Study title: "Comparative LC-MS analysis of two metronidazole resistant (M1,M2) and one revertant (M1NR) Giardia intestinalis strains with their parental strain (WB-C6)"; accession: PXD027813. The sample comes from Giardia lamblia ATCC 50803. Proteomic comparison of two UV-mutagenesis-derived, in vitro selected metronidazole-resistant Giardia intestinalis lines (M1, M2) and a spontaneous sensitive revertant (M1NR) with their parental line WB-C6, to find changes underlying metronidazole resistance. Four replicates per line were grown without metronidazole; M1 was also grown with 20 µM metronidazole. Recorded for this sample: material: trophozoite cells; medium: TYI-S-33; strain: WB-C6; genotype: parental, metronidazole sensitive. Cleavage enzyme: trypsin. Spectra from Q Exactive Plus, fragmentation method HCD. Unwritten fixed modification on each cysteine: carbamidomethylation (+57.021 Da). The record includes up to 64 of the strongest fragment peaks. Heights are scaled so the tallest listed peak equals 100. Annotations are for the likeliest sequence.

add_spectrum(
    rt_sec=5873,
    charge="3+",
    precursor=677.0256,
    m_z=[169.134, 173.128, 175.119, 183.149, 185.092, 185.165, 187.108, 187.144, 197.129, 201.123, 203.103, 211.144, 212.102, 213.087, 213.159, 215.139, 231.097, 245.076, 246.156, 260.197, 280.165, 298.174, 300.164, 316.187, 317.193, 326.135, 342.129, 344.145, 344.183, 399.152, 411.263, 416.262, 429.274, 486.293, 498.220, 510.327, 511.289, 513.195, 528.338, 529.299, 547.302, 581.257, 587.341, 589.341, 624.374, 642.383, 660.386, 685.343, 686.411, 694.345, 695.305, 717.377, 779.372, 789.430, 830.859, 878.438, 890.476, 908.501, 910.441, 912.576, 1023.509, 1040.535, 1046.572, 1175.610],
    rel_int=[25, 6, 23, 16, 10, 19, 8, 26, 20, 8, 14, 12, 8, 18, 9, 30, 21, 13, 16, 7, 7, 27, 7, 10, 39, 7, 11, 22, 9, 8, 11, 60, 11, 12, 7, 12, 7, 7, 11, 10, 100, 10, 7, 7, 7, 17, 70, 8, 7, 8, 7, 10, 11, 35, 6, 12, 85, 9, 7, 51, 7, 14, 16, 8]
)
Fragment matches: 175.119 = y1 | 246.156 = y2 | 317.193 = y3 | 416.262 = y4 | 547.302 = y5 | 660.386 = y6 | 789.430 = y7 | 890.476 = y8 | 1046.572 = y10 | 1175.610 = y11 | 694.345 = y13²⁺ | 215.139 = b2 | 316.187 = b3 | 429.274 = b4 | 528.338 = b5 | 642.383 = b6 | 1040.535 = b10 | 300.164 = y3-NH3 | 685.343 = y13-H2O²⁺ | 197.129 = b2-H2O | 298.174 = b3-H2O | 411.263 = b4-H2O | 510.327 = b5-H2O | 624.374 = b6-H2O | 187.144 = a2 | 173.128 = int(VT-CO) | 185.092 = int(PD-CO) | 185.165 = int(LV-CO) | 201.123 = int(VT) | 203.103 = int(TT) | 212.102 = int(NP) | 213.087 = int(PD) | 213.159 = int(LV) | 231.097 = int(TE) | 245.076 = int(DE) | 342.129 = int(PDE) | 344.183 = int(TEL) | 399.152 = int(PDEG) | 498.220 = int(PDEGV)
Candidates: {"LTTLVNPDEGVTELMVAAR": "99%"}
Modifications: none
Share of listed intensity explained: 74%
Bond coverage: 16 of 18
Source protein: Ankyrin repeat protein 1 (GL50803_0015410, A0A644F070)
Residues: 49-67
Protein's organism: Giardia intestinalis